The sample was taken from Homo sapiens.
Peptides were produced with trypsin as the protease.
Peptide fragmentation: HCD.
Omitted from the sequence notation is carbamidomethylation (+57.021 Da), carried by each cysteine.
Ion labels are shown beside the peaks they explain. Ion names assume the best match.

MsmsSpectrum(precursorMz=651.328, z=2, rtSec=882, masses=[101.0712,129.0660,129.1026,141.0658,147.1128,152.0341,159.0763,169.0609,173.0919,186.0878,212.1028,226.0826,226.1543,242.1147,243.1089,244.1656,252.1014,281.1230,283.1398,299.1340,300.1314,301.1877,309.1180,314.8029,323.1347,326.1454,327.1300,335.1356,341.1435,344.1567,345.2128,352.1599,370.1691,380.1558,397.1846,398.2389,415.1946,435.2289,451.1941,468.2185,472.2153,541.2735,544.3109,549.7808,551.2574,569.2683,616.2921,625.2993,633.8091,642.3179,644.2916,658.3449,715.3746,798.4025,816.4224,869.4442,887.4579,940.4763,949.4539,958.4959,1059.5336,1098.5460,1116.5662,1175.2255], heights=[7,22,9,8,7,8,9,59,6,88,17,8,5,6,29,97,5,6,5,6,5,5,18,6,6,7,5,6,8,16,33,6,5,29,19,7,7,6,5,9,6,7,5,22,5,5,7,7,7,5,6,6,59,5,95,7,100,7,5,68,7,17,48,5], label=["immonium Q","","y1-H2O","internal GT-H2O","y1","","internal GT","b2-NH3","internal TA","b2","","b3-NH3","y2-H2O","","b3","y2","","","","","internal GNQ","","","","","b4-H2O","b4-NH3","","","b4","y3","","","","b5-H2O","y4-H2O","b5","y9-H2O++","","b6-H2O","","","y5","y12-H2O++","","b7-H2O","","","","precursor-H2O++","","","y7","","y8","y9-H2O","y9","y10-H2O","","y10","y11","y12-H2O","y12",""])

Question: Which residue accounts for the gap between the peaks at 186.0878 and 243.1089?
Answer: The distance between the peaks is 57.0211, which fits the residue mass of glycine (G), 57.0215.

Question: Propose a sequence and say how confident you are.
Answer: GQGTAATGNQATPK [99%]

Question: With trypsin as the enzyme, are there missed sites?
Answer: No site was missed.

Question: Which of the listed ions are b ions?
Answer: b2, b3, b4 and b5.

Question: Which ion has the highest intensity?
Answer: m/z 887.4579 = y9; the last 9 residues (ATGNQATPK), charge 1+.

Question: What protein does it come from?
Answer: FK506-binding protein 15 (FKBP15, Q5T1M5), residues 50 to 63.